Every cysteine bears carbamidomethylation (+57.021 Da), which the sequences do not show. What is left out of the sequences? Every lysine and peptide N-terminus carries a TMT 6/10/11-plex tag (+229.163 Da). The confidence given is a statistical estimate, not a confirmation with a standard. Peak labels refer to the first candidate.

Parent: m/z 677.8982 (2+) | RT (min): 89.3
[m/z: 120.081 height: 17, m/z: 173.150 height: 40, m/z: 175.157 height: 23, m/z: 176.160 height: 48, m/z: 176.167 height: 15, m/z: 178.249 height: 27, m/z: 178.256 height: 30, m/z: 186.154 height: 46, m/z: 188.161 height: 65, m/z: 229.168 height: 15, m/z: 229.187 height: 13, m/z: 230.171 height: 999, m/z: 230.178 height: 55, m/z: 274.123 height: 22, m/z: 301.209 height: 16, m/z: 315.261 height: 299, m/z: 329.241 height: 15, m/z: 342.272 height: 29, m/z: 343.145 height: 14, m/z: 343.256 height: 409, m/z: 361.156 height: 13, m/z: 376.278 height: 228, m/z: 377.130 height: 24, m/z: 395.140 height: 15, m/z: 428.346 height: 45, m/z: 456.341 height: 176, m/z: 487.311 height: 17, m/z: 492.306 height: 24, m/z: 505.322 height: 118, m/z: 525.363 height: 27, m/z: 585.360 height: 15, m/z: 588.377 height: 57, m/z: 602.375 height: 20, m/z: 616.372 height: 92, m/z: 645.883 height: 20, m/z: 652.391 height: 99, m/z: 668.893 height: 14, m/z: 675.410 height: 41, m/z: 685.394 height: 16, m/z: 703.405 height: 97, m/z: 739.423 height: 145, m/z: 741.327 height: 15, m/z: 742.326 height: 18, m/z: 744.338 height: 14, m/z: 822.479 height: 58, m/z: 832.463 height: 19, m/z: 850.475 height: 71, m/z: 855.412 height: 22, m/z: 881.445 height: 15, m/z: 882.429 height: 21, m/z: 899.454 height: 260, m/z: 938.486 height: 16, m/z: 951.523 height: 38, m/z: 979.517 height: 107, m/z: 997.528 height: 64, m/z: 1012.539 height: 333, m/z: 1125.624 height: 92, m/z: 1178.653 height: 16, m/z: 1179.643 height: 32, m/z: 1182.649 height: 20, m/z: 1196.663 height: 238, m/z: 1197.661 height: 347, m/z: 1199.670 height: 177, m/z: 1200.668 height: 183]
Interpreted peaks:
376.278 → y1
505.322 → y2
652.391 → y3
739.423 → y4
899.454 → y5
1012.539 → y6
343.256 → b1
456.341 → b2
616.372 → b3
703.405 → b4
850.475 → b5
979.517 → b6
487.311 → y2-H2O
881.445 → y5-H2O
882.429 → y5-NH3
685.394 → b4-H2O
832.463 → b5-H2O
315.261 → a1
428.346 → a2
588.377 → a3
675.410 → a4
822.479 → a5
951.523 → a6
668.893 → precursor-H2O^2+
274.123 → internal-IC
343.145 → internal-ICS-H2O
361.156 → internal-ICS
377.130 → internal-CSF-H2O
395.140 → internal-CSF
120.081 → imm. F
230.171 → tag ion
ID: IICSFEK, 99%
Monoisotopic mass: 1353.7732 Da
Precursor mass error: +6.4 ppm
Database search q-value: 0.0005
Taxon: Desulfitobacterium hafniense
Specificity: one end was not made by the enzyme

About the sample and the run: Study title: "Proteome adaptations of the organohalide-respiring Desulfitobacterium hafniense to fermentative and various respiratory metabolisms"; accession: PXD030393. The specimen is from Desulfitobacterium hafniense DCB-2. Sample details: strain: DCB-2; material: cells; extract: OFF-Gel peptide fraction; fraction: 07. Proteolysis was carried out with trypsin. The instrument was Orbitrap Fusion Lumos, and the fragmentation method was HCD.